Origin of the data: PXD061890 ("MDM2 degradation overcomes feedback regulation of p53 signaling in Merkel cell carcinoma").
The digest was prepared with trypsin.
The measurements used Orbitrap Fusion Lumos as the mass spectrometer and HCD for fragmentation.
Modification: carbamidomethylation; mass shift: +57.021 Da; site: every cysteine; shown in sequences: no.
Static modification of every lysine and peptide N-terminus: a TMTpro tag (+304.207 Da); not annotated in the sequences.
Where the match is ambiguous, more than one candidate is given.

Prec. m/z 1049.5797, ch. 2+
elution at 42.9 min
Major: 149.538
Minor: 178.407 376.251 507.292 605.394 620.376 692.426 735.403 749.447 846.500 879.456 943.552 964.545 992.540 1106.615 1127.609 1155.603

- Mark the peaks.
  - 376.251: b1
- 507.292: b2
- 605.394: y3
- 620.376: b3
- 692.426: y4
- 735.403: b4
- 749.447: y5
- 846.500: y6
- 879.456: b6
- 943.552: y7
- 964.545: a7
- 992.540: b7
- 1106.615: y8
- 1127.609: a8
- 1155.603: b8

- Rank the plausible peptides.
  AMLDSGIYPPGSPGK
Chance of being right: 99%

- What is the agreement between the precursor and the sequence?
  theoretical_mz=1049.5786; error=+1.1 ppm.

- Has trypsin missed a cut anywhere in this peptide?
  Missed sites: 0.